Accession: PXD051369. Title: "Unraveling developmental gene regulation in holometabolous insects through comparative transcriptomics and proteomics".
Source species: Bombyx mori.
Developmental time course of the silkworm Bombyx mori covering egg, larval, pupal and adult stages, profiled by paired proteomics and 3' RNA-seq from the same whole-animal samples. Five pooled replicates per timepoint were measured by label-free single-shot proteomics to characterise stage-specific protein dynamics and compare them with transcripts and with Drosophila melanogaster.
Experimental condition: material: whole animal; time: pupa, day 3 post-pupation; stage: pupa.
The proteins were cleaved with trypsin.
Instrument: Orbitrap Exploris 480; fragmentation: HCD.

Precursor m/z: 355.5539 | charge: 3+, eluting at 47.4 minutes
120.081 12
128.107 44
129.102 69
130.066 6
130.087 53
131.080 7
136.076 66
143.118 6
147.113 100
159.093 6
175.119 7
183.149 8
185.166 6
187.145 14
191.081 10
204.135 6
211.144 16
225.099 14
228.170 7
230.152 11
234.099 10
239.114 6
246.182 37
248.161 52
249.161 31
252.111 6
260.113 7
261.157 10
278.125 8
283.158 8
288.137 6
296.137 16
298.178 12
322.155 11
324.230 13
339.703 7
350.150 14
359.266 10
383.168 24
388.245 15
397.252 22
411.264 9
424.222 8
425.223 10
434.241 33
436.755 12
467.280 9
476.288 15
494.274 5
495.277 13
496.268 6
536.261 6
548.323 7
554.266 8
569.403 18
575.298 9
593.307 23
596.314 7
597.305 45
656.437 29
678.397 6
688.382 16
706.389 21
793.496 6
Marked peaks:
129.102: y1-H2O
130.087: y1-NH3
143.118: a2
147.113: y1
228.170: y2-H2O
246.182: y2
278.125: int(GTH-H2O)
296.137: int(GTH)
298.178: int(SPL)
322.155: int(HSP)
324.230: int(PLI)
359.266: y3
383.168: int(GTHS)
388.245: y7-H2O(2+)
397.252: y7(2+)
411.264: int(SPLI)
467.280: y9-H2O(2+)
476.288: y9(2+)
569.403: y5
575.298: b6-H2O
593.307: b6
656.437: y6
678.397: a7
688.382: b7-H2O
706.389: b7
793.496: y7
Peptide: IGTHSPLIVK, 99%
Modifications: none; Share of listed intensity explained: 51%; Observed mass: 1063.640 Da; Order not fixed by the main ion series: G2-T3